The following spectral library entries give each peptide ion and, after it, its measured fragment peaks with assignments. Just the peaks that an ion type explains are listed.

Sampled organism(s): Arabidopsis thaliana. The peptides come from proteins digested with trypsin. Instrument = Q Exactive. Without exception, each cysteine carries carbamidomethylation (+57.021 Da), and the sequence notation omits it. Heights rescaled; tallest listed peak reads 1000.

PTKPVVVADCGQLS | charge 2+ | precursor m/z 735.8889
(133.044,179) <immonium C(cam)>
(169.134,197) <internal PV-CO>
(171.114,302) <a2>
(186.089,298) <internal GQ>
(197.130,318) <internal PV>
(199.109,336) <b2>
(219.135,487) <y2>
(230.152,241) <internal TK>
(276.066,243) <internal DC>
(296.198,528) <internal PVV>
(309.195,144) <b3-H2O>
(327.204,1000) <b3>
(346.119,581) <internal CGQ>
(347.103,214) <internal ADC>
(395.268,337) <internal PVVV>
(454.269,166) <b9++>
(459.204,148) <internal CGQL>
(461.147,239) <internal DCGQ>
(523.323,375) <b5>
(581.335,191) <internal PVVVAD>
(594.405,151) <a6>
(622.396,846) <b6>
(626.823,168) <b12++>
(721.465,728) <b7>
(792.502,359) <b8>
(907.530,492) <b9>
(1067.567,147) <b10>
(1124.578,291) <b11>
(1252.645,678) <b12>
Conf.: very high

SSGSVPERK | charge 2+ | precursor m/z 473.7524
(129.103,97) <y1-H2O>
(145.061,36) <internal SG>
(147.077,184) <a2>
(147.114,68) <y1>
(157.061,75) <b2-H2O>
(175.072,162) <b2>
(187.109,99) <internal SV>
(214.083,156) <b3-H2O>
(232.094,65) <b3>
(265.160,56) <y4++>
(301.115,205) <b4-H2O>
(303.215,67) <y2>
(319.127,92) <b4>
(383.209,41) <internal PER>
(386.722,48) <y7++>
(400.184,48) <b5-H2O>
(430.234,52) <y8++>
(512.290,50) <y4-NH3>
(529.312,1000) <y4>
(628.380,142) <y5>
(715.414,101) <y6>
(772.435,364) <y7>
Conf.: very high

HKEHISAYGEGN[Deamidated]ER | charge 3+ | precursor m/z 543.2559
(136.076,228) <immonium Y>
(175.120,235) <y1>
(223.156,124) <internal HI-CO>
(251.150,91) <internal HI>
(266.163,49) <b2>
(266.635,111) <b4++>
(304.163,1000) <y2>
(323.178,149) <b5++>
(366.696,133) <b6++>
(393.208,49) <b7-H2O++>
(402.216,124) <b7++>
(476.211,179) <y4>
(483.743,48) <b8++>
(532.265,106) <b4>
(605.255,77) <y5>
(662.276,439) <y6>
(803.409,53) <b7>
(825.343,218) <y7>
(896.381,175) <y8>
(983.409,235) <y9>
Conf.: very high

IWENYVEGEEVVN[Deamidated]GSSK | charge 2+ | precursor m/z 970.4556
(129.103,125) <y1-H2O>
(147.114,96) <y1>
(159.092,213) <immonium W>
(244.094,93) <internal EN>
(272.177,290) <a2>
(300.172,492) <b2>
(316.133,135) <internal WE>
(378.200,338) <y4>
(407.155,147) <internal ENY>
(429.215,78) <b3>
(430.171,91) <internal WEN>
(475.218,84) <y5-H2O>
(493.228,1000) <y5>
(526.231,46) <b4-NH3>
(592.297,379) <y6>
(691.369,136) <y7>
(706.321,107) <b5>
(820.406,131) <y8>
(1006.472,425) <y10>
(1117.514,148) <y11-H2O>
(1135.518,416) <y11>
(1234.587,335) <y12>
(1397.653,132) <y13>
(1511.697,123) <y14>
(1623.715,97) <y15-NH3>
(1640.723,125) <y15>
Conf.: very high